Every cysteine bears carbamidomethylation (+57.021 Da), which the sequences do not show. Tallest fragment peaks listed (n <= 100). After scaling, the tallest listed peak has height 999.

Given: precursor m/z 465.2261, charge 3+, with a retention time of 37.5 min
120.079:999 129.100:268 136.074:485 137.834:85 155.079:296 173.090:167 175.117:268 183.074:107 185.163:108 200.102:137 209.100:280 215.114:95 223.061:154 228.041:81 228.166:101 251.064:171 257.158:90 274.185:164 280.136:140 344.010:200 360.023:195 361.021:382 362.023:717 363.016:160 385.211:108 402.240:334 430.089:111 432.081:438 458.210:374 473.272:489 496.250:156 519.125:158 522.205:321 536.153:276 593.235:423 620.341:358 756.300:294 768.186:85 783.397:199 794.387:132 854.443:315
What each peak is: 120.079 = imm F, 136.074 = imm Y, 173.090 = a2, 175.117 = y1, 183.074 = b2-H2O, 257.158 = y2-NH3, 274.185 = y2, 280.136 = int. AHA, 385.211 = y3-NH3, 402.240 = y3, 473.272 = y4, 496.250 = y8²⁺, 522.205 = b5-H2O, 593.235 = b6-H2O, 620.341 = y5, 756.300 = b7-H2O, 783.397 = y6, 854.443 = y7
Possible peptides:
1) EAMAHAYFAQVR	99%
Modified residues: none; Elemental formula: C62H92N18O17S; Monoisotopic mass: 1392.6609 Da; Explained intensity: 52%; Neutral mass: 1392.656 Da; Stretches of unproven order: E1-A4

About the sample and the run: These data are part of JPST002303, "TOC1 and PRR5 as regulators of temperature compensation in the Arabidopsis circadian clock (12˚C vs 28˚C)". Taxon: Arabidopsis thaliana. The study asks how the Arabidopsis circadian clock keeps a period near 24 h across ambient temperatures, focusing on the clock proteins TOC1 and PRR5 and their temperature-dependent degradation by the E3 ligase LKP2. These proteomics runs compare plants at 12 °C and 28 °C. Peptides were generated by digestion with trypsin. Tandem mass spectra were obtained on Orbitrap Exploris 480 by means of HCD fragmentation.